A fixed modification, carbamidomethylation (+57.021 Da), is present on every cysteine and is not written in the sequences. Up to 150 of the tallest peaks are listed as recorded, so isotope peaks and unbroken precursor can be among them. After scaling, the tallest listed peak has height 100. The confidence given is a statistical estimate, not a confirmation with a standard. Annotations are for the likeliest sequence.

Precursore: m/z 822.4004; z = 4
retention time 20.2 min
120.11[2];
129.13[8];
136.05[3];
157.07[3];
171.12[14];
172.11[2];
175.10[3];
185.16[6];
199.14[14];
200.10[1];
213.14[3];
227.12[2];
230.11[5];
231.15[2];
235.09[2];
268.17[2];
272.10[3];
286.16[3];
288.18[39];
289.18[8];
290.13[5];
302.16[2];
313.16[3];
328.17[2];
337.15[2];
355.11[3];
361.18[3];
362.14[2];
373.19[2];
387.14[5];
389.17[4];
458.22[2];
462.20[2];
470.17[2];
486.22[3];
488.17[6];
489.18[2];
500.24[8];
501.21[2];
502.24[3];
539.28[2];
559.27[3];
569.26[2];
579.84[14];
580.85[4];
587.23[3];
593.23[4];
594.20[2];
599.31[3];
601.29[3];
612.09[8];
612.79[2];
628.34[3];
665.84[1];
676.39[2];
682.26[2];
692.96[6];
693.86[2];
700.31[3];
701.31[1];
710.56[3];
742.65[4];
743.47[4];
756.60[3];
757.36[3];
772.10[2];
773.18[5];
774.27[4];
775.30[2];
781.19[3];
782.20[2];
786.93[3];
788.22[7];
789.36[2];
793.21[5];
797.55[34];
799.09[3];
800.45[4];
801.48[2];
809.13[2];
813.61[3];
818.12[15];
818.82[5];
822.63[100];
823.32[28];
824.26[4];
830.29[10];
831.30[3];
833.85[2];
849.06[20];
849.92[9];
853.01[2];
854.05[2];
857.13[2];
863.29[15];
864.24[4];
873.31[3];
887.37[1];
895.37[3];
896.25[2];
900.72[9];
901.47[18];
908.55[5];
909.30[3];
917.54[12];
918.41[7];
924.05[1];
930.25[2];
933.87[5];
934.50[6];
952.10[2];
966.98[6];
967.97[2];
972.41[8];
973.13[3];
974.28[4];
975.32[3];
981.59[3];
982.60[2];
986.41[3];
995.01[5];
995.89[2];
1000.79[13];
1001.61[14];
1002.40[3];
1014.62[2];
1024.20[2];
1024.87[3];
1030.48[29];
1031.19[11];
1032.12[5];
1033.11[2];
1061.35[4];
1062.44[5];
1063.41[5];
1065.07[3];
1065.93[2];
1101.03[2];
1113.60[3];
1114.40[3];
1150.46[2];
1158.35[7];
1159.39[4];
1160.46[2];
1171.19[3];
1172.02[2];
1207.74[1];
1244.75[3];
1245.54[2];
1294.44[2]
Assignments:
y1: 175.10
y2: 288.18
y4: 500.24
y5: 628.34
y6: 788.22
y8: 974.28
y10: 1158.35
y10²⁺: 579.84
y12²⁺: 692.96
y14²⁺: 800.45
y15²⁺: 849.06
y16³⁺: 612.09
y17²⁺: 981.59
y20²⁺: 1171.19
y21³⁺: 830.29
y22³⁺: 863.29
y26³⁺: 1001.61
y27³⁺: 1030.48
b2: 199.14
b3: 286.16
b4: 373.19
b5: 488.17
b6: 587.23
b7: 700.31
y16-H2O²⁺: 908.55
b5-H2O: 470.17
b6-H2O: 569.26
a2: 171.12
y7 or y16²⁺: 917.54
b18²⁺ or b27³⁺: 1000.79
precursor-H2O⁴⁺: 818.12
imm F: 120.11
imm Y: 136.05
b5 M+1: 489.18
y4 M+1: 501.21
b7 M+1: 701.31
y6 M+1: 789.36
y10 M+1: 1159.39
Assignment: TPSSDVLVFDYTKHPSKPEPSGECQPDLR
Estimated probability: 0.99
Competing matches: none in contention
Theoretical neutral mass: 3285.5612 Da | Mass error: +3.4 ppm | Intensity explained: 37% | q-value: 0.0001 | Species: Drosophila melanogaster | Observed mass: 3285.572 Da

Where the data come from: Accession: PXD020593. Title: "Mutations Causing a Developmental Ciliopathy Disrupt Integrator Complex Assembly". Organisms in this study: Drosophila melanogaster and Homo sapiens. Conditions of this sample: strain: S2. Protein cleavage by trypsin. The peptides were measured on Orbitrap Fusion. MS2 resolution: low (0.5 m/z tolerance).